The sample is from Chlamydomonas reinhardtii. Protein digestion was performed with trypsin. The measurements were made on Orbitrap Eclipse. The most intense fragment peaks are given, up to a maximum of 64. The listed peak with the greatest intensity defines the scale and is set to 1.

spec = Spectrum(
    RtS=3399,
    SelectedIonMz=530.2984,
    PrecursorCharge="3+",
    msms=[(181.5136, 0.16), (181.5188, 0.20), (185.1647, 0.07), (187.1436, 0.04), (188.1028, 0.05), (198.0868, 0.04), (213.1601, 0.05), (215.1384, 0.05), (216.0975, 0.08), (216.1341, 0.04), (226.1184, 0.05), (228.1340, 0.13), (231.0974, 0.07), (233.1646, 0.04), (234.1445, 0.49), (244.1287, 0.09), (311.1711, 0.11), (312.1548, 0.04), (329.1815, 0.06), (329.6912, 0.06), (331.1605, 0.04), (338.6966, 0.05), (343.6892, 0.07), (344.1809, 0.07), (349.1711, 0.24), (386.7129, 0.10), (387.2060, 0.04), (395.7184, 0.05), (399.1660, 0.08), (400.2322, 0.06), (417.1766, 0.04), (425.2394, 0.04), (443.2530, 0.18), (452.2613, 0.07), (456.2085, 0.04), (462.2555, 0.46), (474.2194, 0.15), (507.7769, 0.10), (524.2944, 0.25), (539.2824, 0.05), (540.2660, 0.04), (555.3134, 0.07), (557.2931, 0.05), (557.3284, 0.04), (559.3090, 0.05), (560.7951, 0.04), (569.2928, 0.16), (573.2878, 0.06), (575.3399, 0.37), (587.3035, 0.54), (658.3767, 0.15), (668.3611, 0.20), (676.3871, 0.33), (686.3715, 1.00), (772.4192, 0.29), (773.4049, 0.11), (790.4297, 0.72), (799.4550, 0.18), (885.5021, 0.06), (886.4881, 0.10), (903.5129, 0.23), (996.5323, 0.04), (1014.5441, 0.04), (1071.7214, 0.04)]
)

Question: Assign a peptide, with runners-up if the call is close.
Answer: DKTEIVINTLLDSK
Match probability: 99%

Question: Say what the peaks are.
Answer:
686.3715 b6
790.4297 y7
587.3035 b5
234.1445 y2
462.2555 y4
575.3399 y5
676.3871 y6
772.4192 y7-H2O
524.2944 parent-H2O+++
349.1711 y3
903.5129 y8
668.3611 b6-H2O
799.4550 b7
443.2530 y8-H2O++
569.2928 b5-H2O
658.3767 y6-H2O
474.2194 b4
228.1340 IN internal
773.4049 y7-NH3
311.1711 INT-H2O internal
886.4881 y8-NH3
507.7769 b9++
386.7129 y7-H2O++
244.1287 b2
216.0975 NT internal
344.1809 TEI internal
185.1647 IV-CO internal
452.2613 y8++
231.0974 TE internal
343.6892 b6++
555.3134 b10-H2O++
885.5021 y8-H2O
329.1815 INT internal
329.6912 y6-H2O++
400.2322 b7++
226.1184 b2-H2O
559.3090 a5
188.1028 NT-CO internal
395.7184 y7++
338.6966 y6++
213.1601 IV internal
215.1384 TL internal
331.1605 y3-H2O
996.5323 b9-H2O
187.1436 TL-CO internal
216.1341 a2
456.2085 b4-H2O
1014.5441 b9
198.0868 NT-H2O internal
387.2060 y7-NH3++
557.3284 y5-H2O